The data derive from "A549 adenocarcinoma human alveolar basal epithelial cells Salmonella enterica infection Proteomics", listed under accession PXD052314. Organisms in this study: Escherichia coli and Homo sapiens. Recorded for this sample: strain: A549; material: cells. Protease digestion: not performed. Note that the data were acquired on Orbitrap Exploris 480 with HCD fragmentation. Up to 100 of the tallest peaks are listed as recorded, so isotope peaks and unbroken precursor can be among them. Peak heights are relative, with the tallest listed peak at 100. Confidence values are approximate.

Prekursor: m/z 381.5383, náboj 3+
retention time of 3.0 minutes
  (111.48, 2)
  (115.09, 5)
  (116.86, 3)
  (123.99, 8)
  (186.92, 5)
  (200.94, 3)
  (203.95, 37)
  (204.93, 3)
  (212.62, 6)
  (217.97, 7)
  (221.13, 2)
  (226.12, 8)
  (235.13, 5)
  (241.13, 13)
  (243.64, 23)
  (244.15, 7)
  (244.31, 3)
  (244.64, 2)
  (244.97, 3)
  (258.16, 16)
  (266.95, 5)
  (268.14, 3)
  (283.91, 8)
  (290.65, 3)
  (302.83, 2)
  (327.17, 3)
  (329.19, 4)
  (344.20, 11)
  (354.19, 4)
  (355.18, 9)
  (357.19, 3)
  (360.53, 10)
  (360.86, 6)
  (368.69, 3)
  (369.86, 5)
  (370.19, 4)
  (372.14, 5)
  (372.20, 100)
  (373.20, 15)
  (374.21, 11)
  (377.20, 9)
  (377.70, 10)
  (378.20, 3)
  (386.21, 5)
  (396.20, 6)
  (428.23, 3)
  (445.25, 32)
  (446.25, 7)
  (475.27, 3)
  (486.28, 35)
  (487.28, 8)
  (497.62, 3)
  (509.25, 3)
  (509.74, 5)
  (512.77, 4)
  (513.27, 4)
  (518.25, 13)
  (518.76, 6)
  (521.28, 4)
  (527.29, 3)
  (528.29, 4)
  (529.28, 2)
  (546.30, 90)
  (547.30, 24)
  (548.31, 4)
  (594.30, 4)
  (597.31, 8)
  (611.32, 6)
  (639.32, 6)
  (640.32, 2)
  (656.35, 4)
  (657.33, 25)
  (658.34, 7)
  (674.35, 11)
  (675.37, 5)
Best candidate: TRNPQTARQA
Confidence: near certain, 99%
Modifications: none | Theoretical neutral mass: 1141.5952 Da | Precursor error: -1.9 ppm | Share of listed intensity explained: 60% | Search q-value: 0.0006 | From protein: Pyruvate kinase PKM (PKM, P14618) | Neutral mass: 1141.593 Da | Order not shown by the fragments: R8-Q9
Matched peaks: b3 = 372.20, y5 = 546.30, y4 = 445.25, y6-NH3 = 657.33, y5 isotope = 547.30, b2 = 258.16, b3 isotope = 373.20, b2-NH3 = 241.13, y3 = 374.21, a3 = 344.20, y6 = 674.35, y7-NH3++ = 377.70, y7-H2O++ = 377.20, PQ internal = 226.12, b5 = 597.31, y4 isotope = 446.25, y6-NH3 isotope = 658.34, b4++ = 235.13, y7++ = 386.21, y6-H2O = 656.35, b3-H2O = 354.19, y5 2nd isotope = 548.31, y9++ = 521.28, y5-H2O = 528.29, TAR internal = 329.19, y9-NH3++ = 512.77, y7-NH3++ isotope = 378.20, y4-NH3 = 428.23, b9++ = 527.29, b5-NH3++ = 290.65